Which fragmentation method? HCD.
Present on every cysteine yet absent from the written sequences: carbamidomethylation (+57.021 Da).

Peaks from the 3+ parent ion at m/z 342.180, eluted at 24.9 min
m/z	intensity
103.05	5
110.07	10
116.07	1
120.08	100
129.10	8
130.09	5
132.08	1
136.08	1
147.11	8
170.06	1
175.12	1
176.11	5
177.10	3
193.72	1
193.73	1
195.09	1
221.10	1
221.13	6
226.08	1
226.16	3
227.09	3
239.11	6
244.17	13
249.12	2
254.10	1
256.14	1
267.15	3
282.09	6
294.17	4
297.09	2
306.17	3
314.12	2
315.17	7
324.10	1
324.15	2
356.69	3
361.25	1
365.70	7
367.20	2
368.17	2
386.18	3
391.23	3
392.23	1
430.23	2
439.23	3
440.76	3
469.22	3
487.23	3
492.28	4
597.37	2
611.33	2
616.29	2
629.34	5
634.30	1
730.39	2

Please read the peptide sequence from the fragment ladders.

The neutral mass is 1023.518 Da for the 3+ precursor at m/z 342.180.

y-ion series, C-terminus onward, starting at 19.018 (water plus a proton):
y1 147.11: +128.09 = K
y2 244.17: +97.06 = P
y3 391.23: +147.06 = F
y4 492.28: +101.05 = T
y5 629.34: +137.06 = H
y6 730.39: +101.05 = T
Delta mass, final y ion to intact peptide (MH+): 294.14 = a mass that would fit F + F

Result: <gap 294.14>THTFPK, incomplete where a mass is shown.

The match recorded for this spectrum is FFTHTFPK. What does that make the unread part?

294.14 = FF (calculated 294.137)
Whole peptide: calculated 1023.518 Da, measured 1023.518.

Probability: 99%
Explained peaks: [(147.11, "y1"), (244.17, "y2"), (391.23, "y3"), (492.28, "y4"), (629.34, "y5"), (315.17, "y5²⁺"), (730.39, "y6"), (365.70, "y6²⁺"), (439.23, "y7²⁺"), (634.30, "b5"), (129.10, "y1-H2O"), (130.09, "y1-NH3"), (226.16, "y2-H2O"), (611.33, "y5-H2O"), (306.17, "y5-H2O²⁺"), (356.69, "y6-H2O²⁺"), (430.23, "y7-H2O²⁺"), (616.29, "b5-H2O"), (267.15, "a2"), (221.10, "int. TH-H2O"), (221.13, "int. FT-CO"), (239.11, "int. TH"), (249.12, "int. FT"), (368.17, "int. FTH-H2O"), (386.18, "int. FTH"), (487.23, "int. FTHT"), (110.07, "imm(H)"), (120.08, "imm(F)")]